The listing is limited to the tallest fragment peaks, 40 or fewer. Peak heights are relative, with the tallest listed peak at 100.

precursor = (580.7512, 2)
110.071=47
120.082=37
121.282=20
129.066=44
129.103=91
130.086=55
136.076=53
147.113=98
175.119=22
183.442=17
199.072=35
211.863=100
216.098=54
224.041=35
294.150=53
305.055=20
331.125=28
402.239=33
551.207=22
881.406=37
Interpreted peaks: y1 at 147.113; y2 at 294.150; b2 at 216.098; b3 at 331.125; y1-H2O at 129.103; y1-NH3 at 130.086; y7-CH4SO at 881.406; b2-NH3 at 199.072; imm F at 120.082
Possible peptides:
- TNDFM[Oxidation]EIM[Oxidation]K (99%)
Mods: oxidation on M5 and oxidation on M8 | Molecular formula: C48H77N11O18S2 | Theoretical neutral mass: 1159.4889 Da | Precursor error: -0.9 ppm | Matched intensity: 54% | Backbone bonds with an ion: 4 of 8 | Protein match: Putative NAD(P)H nitroreductase YdgI (ydgI, P96707) | Residues: 4-12 | Species: Bacillus subtilis | Residues the ladder does not order: T1-N2, F4-I7

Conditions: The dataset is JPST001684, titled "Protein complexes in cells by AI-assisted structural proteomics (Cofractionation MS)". The sample was prepared from Bacillus subtilis subsp. subtilis str. 168. Recorded for this sample: strain: 168. Digested with trypsin. The instrument used was Q Exactive.